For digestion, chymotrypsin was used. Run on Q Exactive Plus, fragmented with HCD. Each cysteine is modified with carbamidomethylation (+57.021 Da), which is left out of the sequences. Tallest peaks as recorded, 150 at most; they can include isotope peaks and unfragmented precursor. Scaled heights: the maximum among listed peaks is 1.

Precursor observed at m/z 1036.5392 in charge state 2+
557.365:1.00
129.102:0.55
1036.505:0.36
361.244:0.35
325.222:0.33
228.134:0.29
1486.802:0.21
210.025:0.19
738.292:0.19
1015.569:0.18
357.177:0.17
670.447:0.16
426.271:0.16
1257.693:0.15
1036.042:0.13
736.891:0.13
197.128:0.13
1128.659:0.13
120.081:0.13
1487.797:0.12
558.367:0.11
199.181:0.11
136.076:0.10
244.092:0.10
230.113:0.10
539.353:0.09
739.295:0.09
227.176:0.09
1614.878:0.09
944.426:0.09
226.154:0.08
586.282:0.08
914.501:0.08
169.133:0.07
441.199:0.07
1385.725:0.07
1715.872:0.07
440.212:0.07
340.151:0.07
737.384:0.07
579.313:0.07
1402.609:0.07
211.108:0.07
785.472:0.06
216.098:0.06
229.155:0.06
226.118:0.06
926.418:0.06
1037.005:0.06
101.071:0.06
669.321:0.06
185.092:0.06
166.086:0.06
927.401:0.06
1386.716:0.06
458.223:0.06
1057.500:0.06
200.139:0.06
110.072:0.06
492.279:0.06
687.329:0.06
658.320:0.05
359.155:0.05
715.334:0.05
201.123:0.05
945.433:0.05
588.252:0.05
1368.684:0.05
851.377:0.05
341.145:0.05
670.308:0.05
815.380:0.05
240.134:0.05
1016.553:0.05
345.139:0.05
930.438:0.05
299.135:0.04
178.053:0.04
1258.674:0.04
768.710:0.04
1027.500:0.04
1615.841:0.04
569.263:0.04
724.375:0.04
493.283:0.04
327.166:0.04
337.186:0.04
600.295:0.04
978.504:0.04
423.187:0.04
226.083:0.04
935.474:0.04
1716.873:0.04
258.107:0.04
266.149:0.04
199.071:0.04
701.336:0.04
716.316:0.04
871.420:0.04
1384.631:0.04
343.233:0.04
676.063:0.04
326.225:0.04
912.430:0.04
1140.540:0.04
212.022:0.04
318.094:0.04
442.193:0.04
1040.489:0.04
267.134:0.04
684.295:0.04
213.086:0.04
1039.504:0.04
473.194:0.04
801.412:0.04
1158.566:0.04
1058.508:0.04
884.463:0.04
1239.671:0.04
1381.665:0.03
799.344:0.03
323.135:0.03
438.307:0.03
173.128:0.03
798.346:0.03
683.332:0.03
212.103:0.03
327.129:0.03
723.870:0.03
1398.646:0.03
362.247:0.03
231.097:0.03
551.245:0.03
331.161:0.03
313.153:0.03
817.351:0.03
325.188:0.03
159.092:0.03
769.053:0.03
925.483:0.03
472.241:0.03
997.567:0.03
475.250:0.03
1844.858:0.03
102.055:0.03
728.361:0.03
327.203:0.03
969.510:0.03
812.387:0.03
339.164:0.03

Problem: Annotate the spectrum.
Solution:
| m/z | ion |
|---|---|
| 361.244 | y3 |
| 557.365 | y5 |
| 670.447 | y6 |
| 785.472 | y7 |
| 914.501 | y8 |
| 1015.569 | y9 |
| 1128.659 | y10 |
| 1257.693 | y11 |
| 1385.725 | y12 |
| 1486.802 | y13 |
| 1614.878 | y14 |
| 1715.872 | y15 |
| 228.134 | b2 |
| 357.177 | b3 |
| 458.223 | b4 |
| 586.282 | b5 |
| 687.329 | b6 |
| 815.380 | b7 |
| 944.426 | b8 |
| 1057.500 | b9 |
| 1158.566 | b10 |
| 1402.609 | b12 |
| 343.233 | y3-H2O |
| 539.353 | y5-H2O |
| 997.567 | y9-H2O |
| 1239.671 | y11-H2O |
| 211.108 | b2-NH3 |
| 339.164 | b3-H2O |
| 340.151 | b3-NH3 |
| 440.212 | b4-H2O |
| 441.199 | b4-NH3 |
| 569.263 | b5-NH3 |
| 669.321 | b6-H2O |
| 670.308 | b6-NH3 |
| 798.346 | b7-NH3 |
| 926.418 | b8-H2O |
| 927.401 | b8-NH3 |
| 1039.504 | b9-H2O |
| 1040.489 | b9-NH3 |
| 1140.540 | b10-H2O |
| 1384.631 | b12-H2O |
| 200.139 | a2 |
| 169.133 | int. PV-CO |
| 197.128 | int. PV |
| 212.103 | int. TQ-H2O |
| 213.086 | int. ET-H2O |
| 216.098 | int. NE-CO |
| 226.083 | int. NE-H2O |
| 230.113 | int. TQ |
| 231.097 | int. ET |
| 244.092 | int. NE |
| 258.107 | int. QE |
| 325.222 | int. PVK |
| 327.129 | int. NET-H2O |
| 331.161 | int. TQT |
| 341.145 | int. ETQ-H2O |
| 345.139 | int. NET |
| 359.155 | int. ETQ |
| 426.271 | int. PVKT |
| 438.307 | int. IPVK |
| 472.241 | int. TQEI |
| 101.071 | imm(Q) |
| 102.055 | imm(E) |
| 326.225 | int. PVK M+1 |
| 362.247 | y3 M+1 |
| 558.367 | y5 M+1 |
| 799.344 | b7-NH3 M+1 |
| 945.433 | b8 M+1 |
| 1058.508 | b9 M+1 |
| 1386.716 | y12 M+1 |
| 1487.797 | y13 M+1 |
| 1716.873 | y15 M+1 |

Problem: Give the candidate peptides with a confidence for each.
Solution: LNETQTQEITEDIPVKTL
Chance of being right: 0.99

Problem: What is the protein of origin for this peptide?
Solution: Isoleucine--tRNA ligase, cytoplasmic (IARS1, P41252), residues 1229 to 1246.

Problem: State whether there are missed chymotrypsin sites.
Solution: 1 left uncut: after L1.